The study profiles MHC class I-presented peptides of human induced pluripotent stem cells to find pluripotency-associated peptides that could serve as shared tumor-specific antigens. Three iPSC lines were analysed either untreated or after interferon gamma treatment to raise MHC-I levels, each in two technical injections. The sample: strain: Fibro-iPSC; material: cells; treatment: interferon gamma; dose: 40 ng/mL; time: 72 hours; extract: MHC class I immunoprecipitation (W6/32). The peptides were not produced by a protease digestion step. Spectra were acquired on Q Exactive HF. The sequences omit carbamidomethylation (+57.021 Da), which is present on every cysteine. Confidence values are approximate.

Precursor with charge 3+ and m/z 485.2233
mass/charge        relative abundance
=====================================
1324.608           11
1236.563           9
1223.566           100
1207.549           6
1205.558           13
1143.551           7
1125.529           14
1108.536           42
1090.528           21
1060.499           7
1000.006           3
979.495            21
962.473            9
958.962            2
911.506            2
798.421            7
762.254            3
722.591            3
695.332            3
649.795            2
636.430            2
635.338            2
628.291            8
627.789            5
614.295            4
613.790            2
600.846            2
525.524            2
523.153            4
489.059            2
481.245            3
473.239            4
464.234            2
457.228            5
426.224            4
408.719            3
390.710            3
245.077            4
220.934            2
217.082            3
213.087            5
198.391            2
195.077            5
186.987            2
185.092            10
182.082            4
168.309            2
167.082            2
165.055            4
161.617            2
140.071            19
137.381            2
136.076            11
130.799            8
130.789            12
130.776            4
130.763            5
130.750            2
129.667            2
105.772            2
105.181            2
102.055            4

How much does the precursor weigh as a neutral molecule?
1452.648 Da, found by subtracting 1.00728 from the m/z and multiplying the difference by 3.

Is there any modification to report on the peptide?
No modifications to list.

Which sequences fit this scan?
ETDEQRLRDEY (confidence 0.99)

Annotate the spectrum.
102.055 a1+ | 136.076 immonium Y | 182.082 y1+ | 213.087 b2-H2O+ | 217.082 internal TD | 245.077 internal DE | 426.224 y6++ | 481.245 y7-H2O++ | 627.789 b10-H2O++ | 628.291 b10-NH3++ | 695.332 y5+ | 962.473 y7-NH3+ | 979.495 y7+ | 1090.528 y8-H2O+ | 1108.536 y8+ | 1125.529 b9-H2O+ | 1143.551 b9+ | 1205.558 y9-H2O+ | 1223.566 y9+ | 1324.608 y10+

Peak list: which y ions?
y1, y5, y6, y7, y8, y9 and y10.

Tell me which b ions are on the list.
b9.

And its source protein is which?
General transcription and DNA repair factor IIH helicase subunit XPD (ERCC2, P18074), residues 275 to 285.

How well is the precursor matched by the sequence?
The theoretical m/z is 485.2233, which gives an error of 0.0 ppm.